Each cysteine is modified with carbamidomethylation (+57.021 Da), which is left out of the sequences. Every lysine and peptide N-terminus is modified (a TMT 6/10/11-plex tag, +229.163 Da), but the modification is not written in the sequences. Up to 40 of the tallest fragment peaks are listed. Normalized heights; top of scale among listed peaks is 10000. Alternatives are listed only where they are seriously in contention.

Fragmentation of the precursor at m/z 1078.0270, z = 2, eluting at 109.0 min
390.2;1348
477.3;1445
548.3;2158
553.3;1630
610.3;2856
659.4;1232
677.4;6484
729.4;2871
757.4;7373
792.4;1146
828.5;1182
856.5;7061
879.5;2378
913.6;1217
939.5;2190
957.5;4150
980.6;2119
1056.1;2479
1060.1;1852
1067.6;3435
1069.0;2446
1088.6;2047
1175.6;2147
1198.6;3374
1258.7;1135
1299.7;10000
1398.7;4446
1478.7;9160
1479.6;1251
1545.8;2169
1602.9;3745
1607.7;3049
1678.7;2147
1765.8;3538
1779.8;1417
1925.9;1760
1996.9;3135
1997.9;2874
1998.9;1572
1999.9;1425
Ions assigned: 477.3 is y2, 548.3 is y3, 677.4 is y4, 792.4 is y5, 879.5 is y6, 980.6 is y7, 1067.6 is y8, 1198.6 is y9, 1299.7 is y10, 1398.7 is y11, 1545.8 is y12, 1602.9 is y13, 1765.8 is y14, 390.2 is b1, 553.3 is b2, 610.3 is b3, 757.4 is b4, 856.5 is b5, 957.5 is b6, 1088.6 is b7, 1175.6 is b8, 1478.7 is b11, 1607.7 is b12, 1678.7 is b13, 1779.8 is b14, 659.4 is y4-H2O, 939.5 is b6-H2O, 1258.7 is b9-H2O, 729.4 is a4, 828.5 is a5, 1069.0 is prec-H2O(2+), 1479.6 is b11 iso1
Plausible peptides:
1. CYGFVTMSTSDEATK: confident
Mods: only the fixed ones; Theoretical neutral mass: 2154.0379 Da; Precursor error: +0.7 ppm; Backbone bonds with an ion: 14 of 14; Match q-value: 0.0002; Taxon: Homo sapiens; Precursor neutral mass: 2154.039 Da; Order not shown by the fragments: none

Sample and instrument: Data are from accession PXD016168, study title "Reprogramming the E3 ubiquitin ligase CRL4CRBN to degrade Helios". The material is from Homo sapiens. Proteins were proteolysed with trypsin. Mass spectrometer: Orbitrap Fusion Lumos. Fragmentation method: CID. Fragment m/z values are accurate only to about 0.5.